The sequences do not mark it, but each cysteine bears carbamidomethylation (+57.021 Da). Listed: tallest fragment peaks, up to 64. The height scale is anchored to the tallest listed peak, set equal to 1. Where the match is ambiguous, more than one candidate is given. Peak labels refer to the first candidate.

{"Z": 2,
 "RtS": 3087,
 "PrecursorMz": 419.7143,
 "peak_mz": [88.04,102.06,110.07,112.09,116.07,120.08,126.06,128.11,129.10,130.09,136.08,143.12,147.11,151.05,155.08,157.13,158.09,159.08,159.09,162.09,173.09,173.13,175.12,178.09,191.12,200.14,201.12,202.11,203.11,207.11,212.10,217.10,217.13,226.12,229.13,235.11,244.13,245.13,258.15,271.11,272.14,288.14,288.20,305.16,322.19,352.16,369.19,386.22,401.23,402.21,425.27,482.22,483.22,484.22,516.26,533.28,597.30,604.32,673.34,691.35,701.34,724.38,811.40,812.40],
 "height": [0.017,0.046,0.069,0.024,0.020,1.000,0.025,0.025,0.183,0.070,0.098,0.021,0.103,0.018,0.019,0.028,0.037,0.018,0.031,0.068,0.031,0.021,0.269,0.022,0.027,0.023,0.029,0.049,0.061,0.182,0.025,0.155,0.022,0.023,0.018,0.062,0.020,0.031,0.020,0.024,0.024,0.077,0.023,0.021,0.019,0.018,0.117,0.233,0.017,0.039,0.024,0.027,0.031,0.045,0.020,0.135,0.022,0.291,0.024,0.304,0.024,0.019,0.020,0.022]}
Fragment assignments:
F immonium 120.08
y6 691.35
y5 604.32
y1 175.12
y3 386.22
a2 207.11
b2-18 217.10
y4 533.28
y3-17 369.19
b3-18 288.14
b2 235.11
y1-17 158.09
int. FP 245.13
int. PN 212.10
y2-17 272.14
y6-18 673.34
R-17 immonium 112.09
int. FP-28 217.13
y4-17 516.26
int. SA 159.08
Top candidate: FSAFPNR (firm, 99%)
Chemical formula: C39H55N11O10; Bond coverage: 5 of 6; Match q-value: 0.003

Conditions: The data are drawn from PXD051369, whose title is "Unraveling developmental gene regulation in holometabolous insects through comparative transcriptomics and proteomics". Source species: Bombyx mori. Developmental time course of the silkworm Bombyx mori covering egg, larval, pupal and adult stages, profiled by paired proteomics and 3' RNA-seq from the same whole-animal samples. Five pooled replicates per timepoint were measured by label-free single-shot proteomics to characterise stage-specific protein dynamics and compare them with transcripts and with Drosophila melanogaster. Conditions of this sample: material: whole animal; time: pupa, day 3 post-pupation; stage: pupa. Digestion of the proteins employed trypsin. Recorded with HCD fragmentation (instrument: Orbitrap Exploris 480).